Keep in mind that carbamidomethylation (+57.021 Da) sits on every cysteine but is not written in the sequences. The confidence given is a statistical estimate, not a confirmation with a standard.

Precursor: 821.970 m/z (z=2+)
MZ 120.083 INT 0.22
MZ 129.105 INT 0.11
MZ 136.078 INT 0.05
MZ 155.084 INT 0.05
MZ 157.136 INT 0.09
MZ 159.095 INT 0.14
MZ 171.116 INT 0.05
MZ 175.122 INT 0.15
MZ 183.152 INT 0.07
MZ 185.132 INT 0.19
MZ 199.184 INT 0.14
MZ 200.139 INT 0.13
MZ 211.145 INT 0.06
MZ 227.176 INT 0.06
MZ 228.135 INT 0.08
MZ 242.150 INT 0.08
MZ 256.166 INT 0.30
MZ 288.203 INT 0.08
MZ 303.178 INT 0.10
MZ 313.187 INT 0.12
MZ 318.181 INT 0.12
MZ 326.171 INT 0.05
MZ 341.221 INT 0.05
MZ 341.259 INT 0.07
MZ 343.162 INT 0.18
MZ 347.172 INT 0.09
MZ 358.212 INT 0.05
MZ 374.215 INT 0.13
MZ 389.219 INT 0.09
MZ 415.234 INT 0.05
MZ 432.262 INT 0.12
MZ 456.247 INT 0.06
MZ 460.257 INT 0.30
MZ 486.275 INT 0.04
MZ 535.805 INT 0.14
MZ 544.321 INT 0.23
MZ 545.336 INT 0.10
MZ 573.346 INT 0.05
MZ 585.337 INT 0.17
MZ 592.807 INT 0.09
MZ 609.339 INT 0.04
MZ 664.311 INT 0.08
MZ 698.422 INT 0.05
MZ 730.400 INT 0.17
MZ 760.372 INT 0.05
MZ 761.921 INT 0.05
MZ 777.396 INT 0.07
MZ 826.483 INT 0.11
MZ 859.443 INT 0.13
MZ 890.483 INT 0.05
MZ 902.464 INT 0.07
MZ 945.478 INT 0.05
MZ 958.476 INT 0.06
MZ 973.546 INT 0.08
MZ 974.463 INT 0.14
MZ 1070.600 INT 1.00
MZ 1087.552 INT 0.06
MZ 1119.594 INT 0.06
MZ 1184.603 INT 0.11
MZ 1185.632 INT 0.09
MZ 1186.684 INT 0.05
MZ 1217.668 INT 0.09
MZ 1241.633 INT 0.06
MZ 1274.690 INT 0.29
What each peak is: y1 (175.122); y2 (288.203); y5 (585.337); y6 (698.422); y8 (826.483); y9 (973.546); y10 (1070.600); y10(2+) (535.805); y11 (1217.668); y11(2+) (609.339); y12 (1274.690); b2 (185.132); b3 (256.166); b6 (573.346); a2 (157.136); int. LP (211.145); int. AIG (242.150); int. AAIG (313.187); int. IGF (318.181); int. AIGF (389.219); int. IGFP (415.234); int. PFGAL (486.275); immonium F (120.083)
Top candidate: IAAIGFPFGALPAELR
Match probability: 99%
Other contenders: none in contention
Modifications: none
Elemental formula: C79H123N19O19
Cleavages seen: 11 of 15

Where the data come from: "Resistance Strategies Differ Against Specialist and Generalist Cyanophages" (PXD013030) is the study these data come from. Sample details: organism: Synechococcus; treatment: cyanophage infection. The proteins underwent trypsin digestion. Peptides were fragmented with HCD and the spectra were recorded on Q Exactive.